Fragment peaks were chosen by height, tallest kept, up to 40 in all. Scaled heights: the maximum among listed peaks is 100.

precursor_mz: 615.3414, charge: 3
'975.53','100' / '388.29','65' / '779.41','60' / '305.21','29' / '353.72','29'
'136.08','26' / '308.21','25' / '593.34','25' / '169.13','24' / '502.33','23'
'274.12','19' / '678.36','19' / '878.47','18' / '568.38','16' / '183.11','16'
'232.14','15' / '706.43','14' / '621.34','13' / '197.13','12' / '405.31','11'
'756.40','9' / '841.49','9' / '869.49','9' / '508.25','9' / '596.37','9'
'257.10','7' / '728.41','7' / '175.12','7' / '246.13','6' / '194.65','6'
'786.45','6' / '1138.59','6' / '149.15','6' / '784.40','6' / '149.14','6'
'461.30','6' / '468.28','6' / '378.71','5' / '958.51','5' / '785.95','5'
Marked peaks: 175.12 [y1 +R], 232.14 [y2 +G], 508.25 [y4 +FE], 621.34 [y5 +L], 678.36 [y6 +G], 779.41 [y7 +T], 878.47 [y8 +V], 975.53 [y9 +P], 1138.59 [y10 +Y], 785.95 [y11^2+ +K(tmtpro)], 274.12 [b2 +IC(cam)], 706.43 [b3 +K(tmtpro)], 353.72 [b3^2+], 869.49 [b4 +Y], 246.13 [a2], 841.49 [a4], 169.13 [internal PV-28], 197.13 [internal PV], 468.28 [internal PVTGL], 568.38 [internal K(tmtpro)Y-28], 593.34 [internal C(cam)K(tmtpro)], 596.37 [internal K(tmtpro)Y], 756.40 [internal C(cam)K(tmtpro)Y], 136.08 [Imm-Y], 305.21 [tag ion], 786.45 [y11^2+ isotope]
Leading candidate: IC(cam)K(tmtpro)YPVTGLFEGR, probability 99%
Calculated monoisotopic mass: 1842.9987 Da | Explained intensity: 72% | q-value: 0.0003 | Protein: Myomesin 2 (Myom2, Q14BI5) | Taxon: Mus musculus | Order not shown by the fragments: I1-C2, F10-E11

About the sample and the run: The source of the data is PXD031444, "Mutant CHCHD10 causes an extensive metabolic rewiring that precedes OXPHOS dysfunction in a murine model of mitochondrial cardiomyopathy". This sample is of Mus musculus origin. Heart tissue was minced, homogenized and lysed in 9 M urea, 50 mM Tris pH 8 with phosphatase and protease inhibitors. LC-MS/MS was run on an Orbitrap Fusion Lumos. Sample conditions: material: heart. The protein sample was treated with trypsin for digestion. The fragmentation method was HCD, and the measurements were made on Orbitrap Fusion Lumos.